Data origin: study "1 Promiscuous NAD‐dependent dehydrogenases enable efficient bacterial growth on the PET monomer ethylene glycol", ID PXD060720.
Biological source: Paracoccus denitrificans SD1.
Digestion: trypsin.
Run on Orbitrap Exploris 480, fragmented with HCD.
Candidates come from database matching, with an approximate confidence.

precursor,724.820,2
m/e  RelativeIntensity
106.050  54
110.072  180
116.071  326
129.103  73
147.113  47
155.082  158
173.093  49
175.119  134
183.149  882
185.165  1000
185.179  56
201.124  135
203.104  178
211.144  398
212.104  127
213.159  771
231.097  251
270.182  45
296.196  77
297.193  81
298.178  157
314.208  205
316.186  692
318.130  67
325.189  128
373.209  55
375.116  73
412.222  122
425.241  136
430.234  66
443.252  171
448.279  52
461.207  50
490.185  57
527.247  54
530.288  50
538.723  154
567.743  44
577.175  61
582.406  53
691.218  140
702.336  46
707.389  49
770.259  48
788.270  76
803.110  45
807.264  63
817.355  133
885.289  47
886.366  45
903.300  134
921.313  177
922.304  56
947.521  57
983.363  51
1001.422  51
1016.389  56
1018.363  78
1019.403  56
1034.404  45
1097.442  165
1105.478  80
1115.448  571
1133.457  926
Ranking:
1. LVTESGDDSDGGPLS (confident, 99%)
PTMs: none; Elemental formula: C58H93N15O28; Matched intensity: 73%; Backbone bonds with an ion: 10 of 14; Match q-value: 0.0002; Species: Paracoccus denitrificans
Interpreted peaks: 106.050 (y1); 316.186 (y3); 373.209 (y4); 430.234 (y5); 213.159 (b2); 314.208 (b3); 443.252 (b4); 530.288 (b5); 702.336 (b7); 817.355 (b8); 1019.403 (b10); 1133.457 (b12); 201.124 (y2-H2O); 298.178 (y3-H2O); 412.222 (y5-H2O); 527.247 (y6-H2O); 296.196 (b3-H2O); 425.241 (b4-H2O); 886.366 (b9-H2O); 1001.422 (b10-H2O); 1115.448 (b12-H2O); 185.165 (a2); 155.082 (int GP); 183.149 (int PL-CO); 203.104 (int TE-CO); 211.144 (int PL); 212.104 (int GGP); 231.097 (int TE); 318.130 (int TES); 325.189 (int GGPL); 375.116 (int SGDD)